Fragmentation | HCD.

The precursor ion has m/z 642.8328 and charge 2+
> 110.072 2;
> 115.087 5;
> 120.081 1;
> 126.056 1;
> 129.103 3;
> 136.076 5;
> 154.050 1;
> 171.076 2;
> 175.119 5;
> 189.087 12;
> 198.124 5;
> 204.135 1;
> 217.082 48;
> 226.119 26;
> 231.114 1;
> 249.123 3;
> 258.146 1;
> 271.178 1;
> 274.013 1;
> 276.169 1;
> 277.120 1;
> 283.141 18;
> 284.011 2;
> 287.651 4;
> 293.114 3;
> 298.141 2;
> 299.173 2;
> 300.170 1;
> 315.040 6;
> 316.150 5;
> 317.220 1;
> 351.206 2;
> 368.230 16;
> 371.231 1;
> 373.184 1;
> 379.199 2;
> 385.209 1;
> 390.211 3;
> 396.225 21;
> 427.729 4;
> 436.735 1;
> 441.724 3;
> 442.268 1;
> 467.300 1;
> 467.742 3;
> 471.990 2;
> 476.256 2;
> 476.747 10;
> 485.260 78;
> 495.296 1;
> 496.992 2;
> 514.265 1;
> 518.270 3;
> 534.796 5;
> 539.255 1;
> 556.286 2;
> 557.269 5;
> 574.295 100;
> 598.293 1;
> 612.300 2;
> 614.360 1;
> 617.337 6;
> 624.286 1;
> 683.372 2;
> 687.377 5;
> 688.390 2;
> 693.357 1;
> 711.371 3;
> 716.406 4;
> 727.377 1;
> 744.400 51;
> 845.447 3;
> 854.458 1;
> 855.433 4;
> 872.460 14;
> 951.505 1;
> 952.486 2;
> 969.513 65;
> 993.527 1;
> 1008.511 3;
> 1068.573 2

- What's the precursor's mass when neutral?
  Multiplying (m/z − 1.00728) by 2 gives a neutral mass of 1283.651 Da.

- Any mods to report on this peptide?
  None.

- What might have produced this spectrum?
  SEVPQGIPSNTR
Confidence: very high, 99%
Other candidates: -

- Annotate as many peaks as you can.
  574.295 y(5)
485.260 y(9)²⁺
969.513 y(9)
744.400 y(7)
217.082 b(2)
226.119 int. PQ
396.225 int. PQGI
283.141 int. PQG
872.460 y(8)
189.087 a(2)
476.747 y(9)-NH3²⁺
687.377 y(6)
534.796 y(10)²⁺
198.124 int. PQ-CO
557.269 y(5)-NH3
316.150 b(3)
175.119 y(1)
855.433 y(8)-NH3
427.729 y(8)-H2O²⁺
711.371 b(7)
390.211 y(3)
683.372 a(7)
299.173 int. QGI
1068.573 y(10)
952.486 y(9)-NH3
476.256 y(9)-H2O²⁺
556.286 y(5)-H2O
298.141 b(3)-H2O
436.735 y(8)²⁺
276.169 y(2)
693.357 b(7)-H2O
854.458 y(8)-H2O
373.184 y(3)-NH3
727.377 y(7)-NH3
951.505 y(9)-H2O

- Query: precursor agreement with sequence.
  The error is +3.2 ppm, given a calculated m/z of 642.8308.

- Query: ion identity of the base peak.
  The ion at m/z 574.295 is y(5), corresponding to the last 5 residues (PSNTR), charge 1+.